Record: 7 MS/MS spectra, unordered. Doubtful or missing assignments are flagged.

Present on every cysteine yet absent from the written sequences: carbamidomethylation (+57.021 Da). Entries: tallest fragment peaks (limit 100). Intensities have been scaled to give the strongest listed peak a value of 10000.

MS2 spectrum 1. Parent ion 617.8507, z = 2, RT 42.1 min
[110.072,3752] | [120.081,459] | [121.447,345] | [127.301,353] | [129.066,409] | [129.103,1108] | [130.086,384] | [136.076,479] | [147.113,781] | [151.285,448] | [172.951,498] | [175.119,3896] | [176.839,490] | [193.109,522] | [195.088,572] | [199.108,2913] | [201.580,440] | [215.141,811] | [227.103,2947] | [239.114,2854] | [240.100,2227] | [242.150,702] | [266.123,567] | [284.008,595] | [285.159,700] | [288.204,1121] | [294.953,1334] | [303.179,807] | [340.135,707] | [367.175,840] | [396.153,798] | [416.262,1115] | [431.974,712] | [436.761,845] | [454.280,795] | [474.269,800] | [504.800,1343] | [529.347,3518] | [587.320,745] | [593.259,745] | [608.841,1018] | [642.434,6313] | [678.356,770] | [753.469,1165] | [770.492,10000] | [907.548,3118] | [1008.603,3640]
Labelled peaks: [(175.119, "y1"), (288.204, "y2"), (416.262, "y3"), (529.347, "y4"), (642.434, "y5"), (770.492, "y6"), (907.548, "y7"), (454.280, "y7^2+"), (1008.603, "y8"), (504.800, "y8^2+"), (227.103, "b2"), (753.469, "y6-NH3"), (199.108, "a2"), (608.841, "precursor-H2O^2+"), (239.114, "int. TH"), (242.150, "int. QL"), (266.123, "int. HQ"), (367.175, "int. THQ"), (110.072, "Imm-H")]
Leading candidate: PETHQLLQLR (99%)

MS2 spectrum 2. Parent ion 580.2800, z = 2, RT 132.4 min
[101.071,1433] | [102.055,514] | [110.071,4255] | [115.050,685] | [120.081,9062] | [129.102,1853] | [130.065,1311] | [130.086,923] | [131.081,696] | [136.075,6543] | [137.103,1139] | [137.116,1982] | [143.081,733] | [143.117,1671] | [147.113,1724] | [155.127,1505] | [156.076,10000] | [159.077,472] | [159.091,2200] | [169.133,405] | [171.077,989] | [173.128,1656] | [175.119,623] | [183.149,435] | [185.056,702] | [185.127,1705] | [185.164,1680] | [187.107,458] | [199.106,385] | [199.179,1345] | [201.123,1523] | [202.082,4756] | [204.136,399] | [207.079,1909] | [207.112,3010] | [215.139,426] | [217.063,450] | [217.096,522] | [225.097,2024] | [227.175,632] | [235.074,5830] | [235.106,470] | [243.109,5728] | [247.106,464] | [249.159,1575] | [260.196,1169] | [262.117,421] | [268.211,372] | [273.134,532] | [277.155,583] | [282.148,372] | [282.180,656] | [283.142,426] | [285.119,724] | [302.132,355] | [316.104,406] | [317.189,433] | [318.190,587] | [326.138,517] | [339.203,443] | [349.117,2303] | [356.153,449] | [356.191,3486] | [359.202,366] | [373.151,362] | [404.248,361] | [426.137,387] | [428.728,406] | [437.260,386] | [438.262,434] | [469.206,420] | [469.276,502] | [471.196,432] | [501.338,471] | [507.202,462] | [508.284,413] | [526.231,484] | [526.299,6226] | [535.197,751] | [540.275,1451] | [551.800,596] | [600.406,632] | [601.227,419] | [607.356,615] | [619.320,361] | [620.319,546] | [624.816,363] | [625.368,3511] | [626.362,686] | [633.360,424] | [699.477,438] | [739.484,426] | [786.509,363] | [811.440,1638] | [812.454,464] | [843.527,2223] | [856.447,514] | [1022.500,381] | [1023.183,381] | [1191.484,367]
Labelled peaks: [(156.076, "y1"), (243.109, "y2"), (356.191, "y3"), (469.276, "y4"), (526.299, "y5"), (625.368, "y6"), (811.440, "y7"), (235.074, "b2"), (349.117, "b3"), (535.197, "b4"), (225.097, "y2-H2O"), (508.284, "y5-H2O"), (607.356, "y6-H2O"), (171.077, "b2-CH4SO"), (217.063, "b2-H2O"), (285.119, "b3-CH4SO"), (471.196, "b4-CH4SO"), (207.079, "a2"), (507.202, "a4"), (110.071, "Imm-H"), (159.091, "Imm-W")]
Leading candidate: M[+15.9949]SNWVGILSH (99%)

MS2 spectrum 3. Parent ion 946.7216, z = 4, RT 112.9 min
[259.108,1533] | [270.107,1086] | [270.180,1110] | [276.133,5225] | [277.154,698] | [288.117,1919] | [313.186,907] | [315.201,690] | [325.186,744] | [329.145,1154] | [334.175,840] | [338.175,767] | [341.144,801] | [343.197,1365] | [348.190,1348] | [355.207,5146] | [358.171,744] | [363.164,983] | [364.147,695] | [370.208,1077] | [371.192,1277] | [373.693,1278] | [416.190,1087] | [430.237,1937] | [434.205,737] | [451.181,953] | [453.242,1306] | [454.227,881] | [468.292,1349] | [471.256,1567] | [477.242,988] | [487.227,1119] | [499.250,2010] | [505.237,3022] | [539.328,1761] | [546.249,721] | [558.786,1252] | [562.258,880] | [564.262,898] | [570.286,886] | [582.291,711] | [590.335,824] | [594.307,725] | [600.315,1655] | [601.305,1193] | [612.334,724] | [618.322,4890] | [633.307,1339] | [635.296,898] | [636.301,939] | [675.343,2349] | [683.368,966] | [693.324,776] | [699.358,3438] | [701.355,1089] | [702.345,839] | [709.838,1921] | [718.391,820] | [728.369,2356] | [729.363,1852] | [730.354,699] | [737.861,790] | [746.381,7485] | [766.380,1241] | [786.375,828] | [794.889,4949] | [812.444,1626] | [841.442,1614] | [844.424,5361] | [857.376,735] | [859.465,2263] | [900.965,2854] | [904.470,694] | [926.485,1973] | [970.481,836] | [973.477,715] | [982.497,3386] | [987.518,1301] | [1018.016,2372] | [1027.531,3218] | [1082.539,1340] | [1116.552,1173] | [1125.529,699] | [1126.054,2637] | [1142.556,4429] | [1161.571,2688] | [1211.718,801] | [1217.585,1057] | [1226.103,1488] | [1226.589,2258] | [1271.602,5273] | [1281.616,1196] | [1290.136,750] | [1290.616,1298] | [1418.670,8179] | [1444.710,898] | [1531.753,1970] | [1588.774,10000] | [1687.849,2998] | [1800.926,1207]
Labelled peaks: [(355.207, "y3"), (468.292, "y4"), (539.328, "y5"), (699.358, "y6"), (812.444, "y7"), (926.485, "y8"), (1027.531, "y9"), (1142.556, "y10"), (1271.602, "y11"), (636.301, "y11^2+"), (1418.670, "y12"), (709.838, "y12^2+"), (1531.753, "y13"), (766.380, "y13^2+"), (1588.774, "y14"), (794.889, "y14^2+"), (1687.849, "y15"), (844.424, "y15^2+"), (1800.926, "y16"), (900.965, "y16^2+"), (982.497, "y17^2+"), (1018.016, "y18^2+"), (1082.539, "y19^2+"), (1126.054, "y20^2+"), (1161.571, "y21^2+"), (1226.103, "y22^2+"), (1290.616, "y23^2+"), (1125.529, "y10-NH3"), (786.375, "y14-NH3^2+"), (1217.585, "y22-NH3^2+"), (1281.616, "y23-H2O^2+"), (1444.710, "b13-H2O"), (270.107, "int. EAS-H2O"), (270.180, "int. LVG"), (276.133, "int. FQ"), (277.154, "int. YL"), (288.117, "int. EAS"), (348.190, "int. AYL"), (363.164, "int. FQS"), (364.147, "int. EAY"), (451.181, "int. SEAY")]
Leading candidate: LRFQSSAVMALQ[+0.9840]EASEAYLVGLFEDTNLCAIHAK (45%) / LRFQ[+0.9840]SSAVMALQEASEAYLVGLFEDTNLCAIHAK (30%) / LR[+0.9840]FQSSAVMALQEASEAYLVGLFEDTNLCAIHAK (15%) / LRFQSSAVMALQEASEAYLVGLFEDTNLCAIHAK picked at isotope +1 (5%)

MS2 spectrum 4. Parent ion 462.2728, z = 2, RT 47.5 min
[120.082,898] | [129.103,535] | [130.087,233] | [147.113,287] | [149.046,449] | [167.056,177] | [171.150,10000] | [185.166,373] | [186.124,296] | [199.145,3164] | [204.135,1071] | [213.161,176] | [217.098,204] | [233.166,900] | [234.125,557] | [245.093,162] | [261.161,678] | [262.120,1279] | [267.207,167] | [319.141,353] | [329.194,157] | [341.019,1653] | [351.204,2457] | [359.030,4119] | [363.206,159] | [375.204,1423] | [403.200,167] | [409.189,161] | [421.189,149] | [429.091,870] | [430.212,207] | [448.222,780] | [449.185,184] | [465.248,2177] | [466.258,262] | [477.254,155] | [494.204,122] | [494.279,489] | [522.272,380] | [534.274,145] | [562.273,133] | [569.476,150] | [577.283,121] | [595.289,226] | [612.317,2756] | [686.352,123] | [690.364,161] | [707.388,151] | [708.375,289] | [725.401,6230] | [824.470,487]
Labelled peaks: [(147.113, "y1"), (204.135, "y2"), (351.204, "y3"), (465.248, "y4"), (612.317, "y5"), (725.401, "y6"), (363.206, "y6^2+"), (824.470, "y7"), (199.145, "b2"), (129.103, "y1-H2O"), (130.087, "y1-NH3"), (186.124, "y2-H2O"), (448.222, "y4-NH3"), (595.289, "y5-NH3"), (708.375, "y6-NH3"), (171.150, "a2"), (185.166, "int. VL-CO"), (213.161, "int. VL"), (233.166, "int. LF-CO"), (234.125, "int. FN-CO"), (261.161, "int. LF"), (262.120, "int. FN"), (319.141, "int. NFG"), (375.204, "int. LFN"), (409.189, "int. FNF"), (522.272, "int. LFNF"), (120.082, "Imm-F")]
Leading candidate: VVLFNFGK (99%)

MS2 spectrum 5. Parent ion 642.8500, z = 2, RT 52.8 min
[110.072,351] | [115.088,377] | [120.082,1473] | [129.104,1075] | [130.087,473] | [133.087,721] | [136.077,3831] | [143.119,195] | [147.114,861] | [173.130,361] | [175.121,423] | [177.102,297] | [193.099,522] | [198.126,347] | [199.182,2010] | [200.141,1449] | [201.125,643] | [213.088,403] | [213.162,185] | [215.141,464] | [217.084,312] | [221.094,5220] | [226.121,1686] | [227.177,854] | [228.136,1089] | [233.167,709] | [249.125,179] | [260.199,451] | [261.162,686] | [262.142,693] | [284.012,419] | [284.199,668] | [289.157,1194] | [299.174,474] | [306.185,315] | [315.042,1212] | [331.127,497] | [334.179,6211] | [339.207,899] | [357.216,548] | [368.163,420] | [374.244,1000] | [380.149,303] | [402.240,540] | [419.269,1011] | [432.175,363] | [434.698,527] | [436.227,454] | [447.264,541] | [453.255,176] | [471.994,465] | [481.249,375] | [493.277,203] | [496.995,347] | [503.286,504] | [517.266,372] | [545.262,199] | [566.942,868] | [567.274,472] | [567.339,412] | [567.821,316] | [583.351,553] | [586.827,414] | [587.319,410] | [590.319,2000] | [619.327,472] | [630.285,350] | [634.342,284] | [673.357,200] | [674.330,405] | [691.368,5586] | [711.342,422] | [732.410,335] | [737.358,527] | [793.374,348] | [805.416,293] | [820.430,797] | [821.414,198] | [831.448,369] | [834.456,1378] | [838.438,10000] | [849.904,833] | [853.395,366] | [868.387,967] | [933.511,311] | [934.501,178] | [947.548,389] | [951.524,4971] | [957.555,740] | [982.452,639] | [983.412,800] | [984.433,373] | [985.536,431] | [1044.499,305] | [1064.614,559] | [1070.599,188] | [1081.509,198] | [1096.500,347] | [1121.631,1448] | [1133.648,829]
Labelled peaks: [(147.114, "y1"), (260.199, "y2"), (374.244, "y3"), (503.286, "y4"), (590.319, "y5"), (691.368, "y6"), (838.438, "y7"), (951.524, "y8"), (1064.614, "y9"), (1121.631, "y10"), (221.094, "b2"), (334.179, "b3"), (447.264, "b4"), (129.104, "y1-H2O"), (130.087, "y1-NH3"), (357.216, "y3-NH3"), (673.357, "y6-H2O"), (820.430, "y7-H2O"), (821.414, "y7-NH3"), (933.511, "y8-H2O"), (934.501, "y8-NH3"), (193.099, "a2"), (306.185, "a3"), (419.269, "a4"), (634.342, "precursor-NH3^2+"), (199.182, "int. LL-CO"), (200.141, "int. NL-CO"), (217.084, "int. SE"), (227.177, "int. LL"), (228.136, "int. NL"), (233.167, "int. LF-CO"), (249.125, "int. FT"), (261.162, "int. LF"), (284.199, "int. GLL"), (331.127, "int. SEN"), (432.175, "int. TSEN"), (120.082, "Imm-F"), (136.077, "Imm-Y")]
Leading candidate: YGLLFTSENLK (99%)

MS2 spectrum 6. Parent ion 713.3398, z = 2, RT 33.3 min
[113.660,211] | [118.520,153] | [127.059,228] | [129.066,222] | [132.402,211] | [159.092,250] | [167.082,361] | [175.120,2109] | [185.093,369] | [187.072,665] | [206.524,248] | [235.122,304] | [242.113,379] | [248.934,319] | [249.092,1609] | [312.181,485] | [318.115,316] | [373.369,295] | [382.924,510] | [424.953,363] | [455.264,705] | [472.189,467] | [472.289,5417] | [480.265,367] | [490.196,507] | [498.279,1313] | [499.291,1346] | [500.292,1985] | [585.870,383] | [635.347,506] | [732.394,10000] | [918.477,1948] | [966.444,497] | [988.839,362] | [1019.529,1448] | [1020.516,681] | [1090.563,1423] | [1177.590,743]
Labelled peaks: [(175.120, "y1"), (312.181, "y2"), (498.279, "y4"), (635.347, "y5"), (732.394, "y6"), (918.477, "y7"), (1019.529, "y8"), (1090.563, "y9"), (1177.590, "y10"), (249.092, "b2"), (480.265, "y4-H2O"), (185.093, "b2-CH4SO"), (318.115, "b3-H2O"), (490.196, "b5-H2O"), (235.122, "int. PH"), (159.092, "Imm-W")]
Leading candidate: M[+15.9949]TSATWPHSVHR (99%)

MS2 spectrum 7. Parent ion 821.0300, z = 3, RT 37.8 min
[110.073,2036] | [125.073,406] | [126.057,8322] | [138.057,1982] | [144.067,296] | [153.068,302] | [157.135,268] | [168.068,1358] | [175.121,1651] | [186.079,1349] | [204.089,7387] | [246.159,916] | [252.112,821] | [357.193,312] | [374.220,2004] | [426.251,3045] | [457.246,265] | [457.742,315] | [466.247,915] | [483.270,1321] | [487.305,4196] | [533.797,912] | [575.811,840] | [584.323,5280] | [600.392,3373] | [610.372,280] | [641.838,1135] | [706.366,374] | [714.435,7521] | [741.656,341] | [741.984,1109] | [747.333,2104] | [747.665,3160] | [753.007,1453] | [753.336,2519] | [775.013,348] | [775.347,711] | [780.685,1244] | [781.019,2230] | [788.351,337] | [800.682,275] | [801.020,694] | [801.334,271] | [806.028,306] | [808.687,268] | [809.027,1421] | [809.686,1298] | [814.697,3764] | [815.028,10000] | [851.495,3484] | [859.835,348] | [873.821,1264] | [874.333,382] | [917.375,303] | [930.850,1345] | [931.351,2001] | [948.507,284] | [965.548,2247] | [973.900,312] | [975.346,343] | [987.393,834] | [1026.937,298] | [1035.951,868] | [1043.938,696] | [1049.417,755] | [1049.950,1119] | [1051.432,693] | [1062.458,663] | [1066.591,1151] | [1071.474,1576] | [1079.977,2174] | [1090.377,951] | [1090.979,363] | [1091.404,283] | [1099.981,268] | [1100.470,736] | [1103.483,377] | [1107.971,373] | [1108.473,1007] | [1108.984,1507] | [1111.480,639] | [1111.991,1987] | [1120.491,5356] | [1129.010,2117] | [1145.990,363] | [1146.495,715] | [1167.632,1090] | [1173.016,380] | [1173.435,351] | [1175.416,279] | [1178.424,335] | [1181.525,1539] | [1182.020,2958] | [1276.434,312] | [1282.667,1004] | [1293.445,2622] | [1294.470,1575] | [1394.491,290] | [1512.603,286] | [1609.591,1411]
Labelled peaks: [(175.121, "y1"), (246.159, "y2"), (374.220, "y3"), (487.305, "y4"), (600.392, "y5"), (714.435, "y6"), (851.495, "y7"), (426.251, "y7^2+"), (965.548, "y8"), (483.270, "y8^2+"), (1066.591, "y9"), (533.797, "y9^2+"), (1167.632, "y10"), (584.323, "y10^2+"), (1282.667, "y11"), (641.838, "y11^2+"), (706.366, "y12^2+"), (775.347, "b8"), (1294.470, "b12"), (1108.473, "b20^2+"), (357.193, "y3-NH3"), (948.507, "y8-NH3"), (575.811, "y10-NH3^2+"), (1035.951, "b19-NH3^2+"), (1099.981, "b20-NH3^2+"), (110.073, "Imm-H")]
Leading candidate: KGACN[+0.9840]GSVDCEDTTNHNILQAR (90%)

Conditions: Taxon: Homo sapiens. These are HCD spectra.